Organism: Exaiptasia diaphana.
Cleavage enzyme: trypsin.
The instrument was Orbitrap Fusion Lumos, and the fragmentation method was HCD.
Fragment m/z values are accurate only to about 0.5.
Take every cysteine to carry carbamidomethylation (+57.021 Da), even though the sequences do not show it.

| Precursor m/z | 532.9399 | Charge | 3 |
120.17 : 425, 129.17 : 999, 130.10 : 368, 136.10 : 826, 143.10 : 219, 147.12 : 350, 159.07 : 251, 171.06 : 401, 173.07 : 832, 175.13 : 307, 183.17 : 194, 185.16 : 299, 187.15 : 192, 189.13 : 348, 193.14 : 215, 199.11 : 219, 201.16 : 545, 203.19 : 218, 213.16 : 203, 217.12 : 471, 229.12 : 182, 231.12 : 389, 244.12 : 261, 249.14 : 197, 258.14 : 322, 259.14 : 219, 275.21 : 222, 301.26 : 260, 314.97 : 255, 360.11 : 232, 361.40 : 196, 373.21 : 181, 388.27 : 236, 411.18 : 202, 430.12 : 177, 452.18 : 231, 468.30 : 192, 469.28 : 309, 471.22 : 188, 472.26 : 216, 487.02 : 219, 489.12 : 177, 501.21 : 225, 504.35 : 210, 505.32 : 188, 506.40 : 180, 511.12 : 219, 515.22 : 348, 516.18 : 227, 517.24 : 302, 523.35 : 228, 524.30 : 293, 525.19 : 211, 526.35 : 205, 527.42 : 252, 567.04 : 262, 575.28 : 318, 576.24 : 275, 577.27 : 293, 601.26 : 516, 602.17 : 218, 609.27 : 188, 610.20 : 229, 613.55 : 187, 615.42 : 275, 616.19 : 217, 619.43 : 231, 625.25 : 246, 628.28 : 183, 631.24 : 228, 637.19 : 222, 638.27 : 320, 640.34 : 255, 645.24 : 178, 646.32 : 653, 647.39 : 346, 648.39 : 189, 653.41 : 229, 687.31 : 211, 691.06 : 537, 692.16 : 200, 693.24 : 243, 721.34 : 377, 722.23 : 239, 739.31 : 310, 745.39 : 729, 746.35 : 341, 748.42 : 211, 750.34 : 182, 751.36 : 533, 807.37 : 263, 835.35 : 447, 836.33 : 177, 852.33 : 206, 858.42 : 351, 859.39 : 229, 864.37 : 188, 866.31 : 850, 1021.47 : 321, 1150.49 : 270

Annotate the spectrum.
- y1, 147.12
- y2, 275.21
- y3, 388.27
- y4, 517.24
- y5, 646.32
- y6, 745.39
- y6^2, 373.21
- y7, 858.42
- y8, 1021.47
- y9, 1150.49
- y10^2, 640.34
- y11^2, 691.06
- y12^2, 748.42
- b2, 217.12
- b6, 739.31
- b7, 852.33
- y5-H2O, 628.28
- b2-H2O, 199.11
- a2, 189.13
- immonium Y, 136.10
- y5+i, 647.39
- y6+i, 746.35
- y7+i, 859.39

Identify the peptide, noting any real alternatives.
* TDTEEYLVEEIKK: 99%